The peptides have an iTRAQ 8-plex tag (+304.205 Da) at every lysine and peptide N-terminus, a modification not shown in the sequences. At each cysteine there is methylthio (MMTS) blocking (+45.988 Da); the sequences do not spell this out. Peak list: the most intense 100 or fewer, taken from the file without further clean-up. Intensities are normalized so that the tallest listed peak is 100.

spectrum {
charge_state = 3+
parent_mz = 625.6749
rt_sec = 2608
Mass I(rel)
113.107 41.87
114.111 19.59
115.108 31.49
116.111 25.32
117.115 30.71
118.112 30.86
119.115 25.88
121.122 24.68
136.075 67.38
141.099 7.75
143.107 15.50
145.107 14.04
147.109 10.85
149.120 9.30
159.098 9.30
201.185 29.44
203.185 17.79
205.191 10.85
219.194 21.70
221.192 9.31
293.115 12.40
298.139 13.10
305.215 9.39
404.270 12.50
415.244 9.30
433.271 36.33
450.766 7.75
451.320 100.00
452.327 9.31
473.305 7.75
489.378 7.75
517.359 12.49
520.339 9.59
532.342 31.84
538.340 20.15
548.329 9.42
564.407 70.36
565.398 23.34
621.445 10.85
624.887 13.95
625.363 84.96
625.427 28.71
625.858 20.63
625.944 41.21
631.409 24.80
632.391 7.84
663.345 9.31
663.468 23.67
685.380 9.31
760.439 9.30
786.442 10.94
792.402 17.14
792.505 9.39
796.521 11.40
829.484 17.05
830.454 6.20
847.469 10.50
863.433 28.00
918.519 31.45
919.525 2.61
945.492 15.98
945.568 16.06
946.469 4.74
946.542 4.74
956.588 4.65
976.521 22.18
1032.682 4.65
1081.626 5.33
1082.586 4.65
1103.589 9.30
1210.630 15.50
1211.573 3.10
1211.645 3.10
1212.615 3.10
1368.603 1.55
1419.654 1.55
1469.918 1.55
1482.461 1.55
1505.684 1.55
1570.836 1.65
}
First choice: GWDEALLTM(+15.99)SK (almost certain, 99%)
Monoisotopic mass: 1874.0069 Da | Backbone bonds with an ion: 8 of 10 | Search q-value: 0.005 | Source protein: Peptidyl-prolyl cis-trans isomerase FKBP3 (FKBP3, Q00688) | Residues: 174-184 | Organism: Homo sapiens | Precursor neutral mass: 1874.003 Da
Matched peaks: 451.320: y1, 113.107: reporter, 115.108: reporter, 118.112: reporter, 117.115: reporter, 863.433: b5, 119.115: reporter, 116.111: reporter, 121.122: reporter, 976.521: b6, 538.340: y2, 114.111: reporter, 792.402: b4, 786.442: y4, 520.339: y2-H2O, 305.215: whole tag, 452.327: y1 M+1, 663.345: b3, 685.380: y3

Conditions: Sample origin: Homo sapiens. Sample details: strain: Calu-3; material: cells. Protein digestion was performed with trypsin. Measurements were performed with TripleTOF 5600 as the instrument.